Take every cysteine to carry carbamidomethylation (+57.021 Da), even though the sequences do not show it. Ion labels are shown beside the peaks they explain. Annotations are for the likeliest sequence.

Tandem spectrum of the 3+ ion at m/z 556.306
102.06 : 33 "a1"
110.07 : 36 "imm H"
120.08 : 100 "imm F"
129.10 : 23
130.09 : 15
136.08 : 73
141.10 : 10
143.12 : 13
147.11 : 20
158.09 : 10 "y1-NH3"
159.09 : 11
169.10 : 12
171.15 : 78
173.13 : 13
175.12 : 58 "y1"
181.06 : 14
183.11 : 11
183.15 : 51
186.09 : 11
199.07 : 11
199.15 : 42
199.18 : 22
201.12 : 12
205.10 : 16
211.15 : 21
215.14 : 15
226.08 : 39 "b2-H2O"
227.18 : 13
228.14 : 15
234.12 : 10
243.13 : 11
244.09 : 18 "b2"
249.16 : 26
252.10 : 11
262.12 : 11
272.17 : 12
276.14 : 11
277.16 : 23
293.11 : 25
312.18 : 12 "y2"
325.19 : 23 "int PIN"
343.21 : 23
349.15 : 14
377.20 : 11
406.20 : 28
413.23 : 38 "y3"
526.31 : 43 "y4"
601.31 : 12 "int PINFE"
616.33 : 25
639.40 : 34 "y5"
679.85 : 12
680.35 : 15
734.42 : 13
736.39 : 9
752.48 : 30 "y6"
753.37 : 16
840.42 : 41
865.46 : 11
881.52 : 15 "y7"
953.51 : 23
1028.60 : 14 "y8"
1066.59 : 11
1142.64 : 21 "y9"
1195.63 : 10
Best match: ENAPINFELLITHR 99%
Modified residues: none | Chemical formula: C75H119N21O22 | Matched intensity: 37% | Bonds covered: 10 of 13 | Neutral mass: 1665.896 Da | Residues the ladder does not order: E1-N2, A3-I5

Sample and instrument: Organism: Candida albicans. Sample details: material: isolated mitochondria; extract: FASP trypsin digest. Digestion of the proteins employed trypsin. Setup: LTQ Orbitrap Elite, HCD.